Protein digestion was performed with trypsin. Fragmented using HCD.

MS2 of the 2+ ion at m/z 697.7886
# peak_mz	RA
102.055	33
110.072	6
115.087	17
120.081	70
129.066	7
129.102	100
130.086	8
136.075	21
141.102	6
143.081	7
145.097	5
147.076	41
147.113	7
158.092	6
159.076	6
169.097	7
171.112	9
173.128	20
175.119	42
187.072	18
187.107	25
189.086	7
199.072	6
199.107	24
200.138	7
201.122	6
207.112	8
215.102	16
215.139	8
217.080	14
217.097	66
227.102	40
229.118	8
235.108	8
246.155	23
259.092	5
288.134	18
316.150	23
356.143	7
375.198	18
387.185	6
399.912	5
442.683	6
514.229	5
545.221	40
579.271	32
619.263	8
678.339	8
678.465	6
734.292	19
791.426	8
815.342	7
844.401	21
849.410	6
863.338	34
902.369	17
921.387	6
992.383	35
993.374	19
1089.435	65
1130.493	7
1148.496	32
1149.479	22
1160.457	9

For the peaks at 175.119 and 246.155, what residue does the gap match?
The gap equals 71.036 and corresponds to alanine (A), which has a residue mass of 71.037.

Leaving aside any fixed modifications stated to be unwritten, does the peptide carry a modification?
Yes: deamidation on Q5.

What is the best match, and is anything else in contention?
- FSAPQ[Deamidated]EDEDEAR, high, 99%

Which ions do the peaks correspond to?
y1 (175.119), y2 (246.155), y3 (375.198), y5 (619.263), y6 (734.292), y7 (863.338), y8 (992.383), y9 (1089.435), y9^2+ (545.221), y10 (1160.457), b2 (235.108), y1-17 (158.092), b2-18 (217.097), b3-18 (288.134), b5-18 (514.229), a2 (207.112), int PQ[Deamidated]E (356.143), Imm-E (102.055), Imm-F (120.081)

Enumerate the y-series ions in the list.
y1, y2, y3, y5, y6, y7, y8, y9 and y10.

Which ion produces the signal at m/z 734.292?
Assignment for m/z 734.292: y6, i.e. the last 6 residues (DEDEAR), charge 1+.